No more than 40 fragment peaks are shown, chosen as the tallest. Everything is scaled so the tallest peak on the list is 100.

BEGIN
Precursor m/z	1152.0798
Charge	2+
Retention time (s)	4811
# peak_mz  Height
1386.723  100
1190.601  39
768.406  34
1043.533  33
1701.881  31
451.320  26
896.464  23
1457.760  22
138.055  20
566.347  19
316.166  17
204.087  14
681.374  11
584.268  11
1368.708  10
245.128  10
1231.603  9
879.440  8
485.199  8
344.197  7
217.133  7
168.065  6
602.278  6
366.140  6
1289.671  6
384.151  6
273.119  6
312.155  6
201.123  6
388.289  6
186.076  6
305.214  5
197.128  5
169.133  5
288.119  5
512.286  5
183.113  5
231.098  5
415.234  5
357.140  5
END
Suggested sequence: VTEGSQPFAPVFFQSDDK(+304.21) (0.99)
Elemental formula: C99[13C]7H156N22[15N]2O33
Explained intensity: 85%
Bonds covered: 12 of 17
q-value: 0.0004
Source protein: Microtubule-associated protein 2 (Map2, P15146)
Location: 334-351
Organism: Rattus norvegicus
Neutral mass: 2302.145 Da
Stretches of unproven order: V1-T2, E3-Q6, P7-F8
Peak annotations: 451.320 y1, 566.347 y2, 681.374 y3, 768.406 y4, 896.464 y5, 1043.533 y6, 1190.601 y7, 1289.671 y8, 1386.723 y9, 1457.760 y10, 1701.881 y12, 201.123 b2, 602.278 b6, 879.440 y5-NH3, 1368.708 y9-H2O, 183.113 b2-H2O, 312.155 b3-H2O, 584.268 b6-H2O, 169.133 PV-CO internal, 197.128 PV internal, 217.133 PF-CO internal, 231.098 TE internal, 245.128 PF internal, 273.119 GSQ internal, 288.119 TEG internal, 316.166 PFA internal, 344.197 PVF internal, 415.234 FAPV internal, 512.286 PFAPV internal, 305.214 whole tag

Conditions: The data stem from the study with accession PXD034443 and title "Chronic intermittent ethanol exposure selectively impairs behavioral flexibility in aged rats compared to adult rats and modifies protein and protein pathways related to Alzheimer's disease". The sample was prepared from Rattus norvegicus. Conditions of this sample: material: hippocampus; time: young adult (8 weeks old at start); tmt mix: ethanol gavage and water gavage rats; fraction: 22. Digestion protease: trypsin. The mass spectrometer was Q Exactive HF.